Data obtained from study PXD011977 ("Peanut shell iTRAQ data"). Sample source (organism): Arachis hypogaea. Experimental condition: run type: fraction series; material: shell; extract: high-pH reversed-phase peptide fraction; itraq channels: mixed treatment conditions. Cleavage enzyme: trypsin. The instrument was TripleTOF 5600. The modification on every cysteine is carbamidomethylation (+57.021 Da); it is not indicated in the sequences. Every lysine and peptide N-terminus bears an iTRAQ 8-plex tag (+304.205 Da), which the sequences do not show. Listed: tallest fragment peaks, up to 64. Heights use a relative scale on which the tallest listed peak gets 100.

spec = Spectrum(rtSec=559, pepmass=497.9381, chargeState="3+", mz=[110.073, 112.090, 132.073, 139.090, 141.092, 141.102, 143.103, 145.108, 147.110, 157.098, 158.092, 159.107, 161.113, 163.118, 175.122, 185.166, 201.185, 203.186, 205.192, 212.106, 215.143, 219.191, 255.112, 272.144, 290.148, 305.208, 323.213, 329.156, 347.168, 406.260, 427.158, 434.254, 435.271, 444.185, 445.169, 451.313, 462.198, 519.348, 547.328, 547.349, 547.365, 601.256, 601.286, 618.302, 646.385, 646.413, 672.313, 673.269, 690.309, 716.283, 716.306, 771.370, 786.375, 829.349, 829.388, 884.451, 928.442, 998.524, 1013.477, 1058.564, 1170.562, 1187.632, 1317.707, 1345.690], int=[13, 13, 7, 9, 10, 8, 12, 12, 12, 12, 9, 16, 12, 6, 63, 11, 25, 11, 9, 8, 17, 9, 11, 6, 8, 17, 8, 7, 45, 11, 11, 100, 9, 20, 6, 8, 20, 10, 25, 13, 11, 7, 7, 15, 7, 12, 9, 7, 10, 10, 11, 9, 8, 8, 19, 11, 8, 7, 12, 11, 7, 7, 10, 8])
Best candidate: EIVLDRDGDR
Confidence: near certain, 99%
Theoretical neutral mass: 1490.7996 Da
Precursor error: -4.8 ppm
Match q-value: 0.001
Organism: Arachis hypogaea
Precursor neutral mass: 1490.792 Da
Termini: one end was not made by the enzyme
Ions assigned:
175.122 y1
290.148 y2
347.168 y3
462.198 y4
618.302 y5
1058.564 y9
434.254 b1
547.349 b2
646.413 b3
1317.707 b9
158.092 y1-NH3
329.156 y3-H2O
444.185 y4-H2O
445.169 y4-NH3
716.306 y6-NH3
829.388 y7-NH3
928.442 y8-NH3
406.260 a1
519.348 a2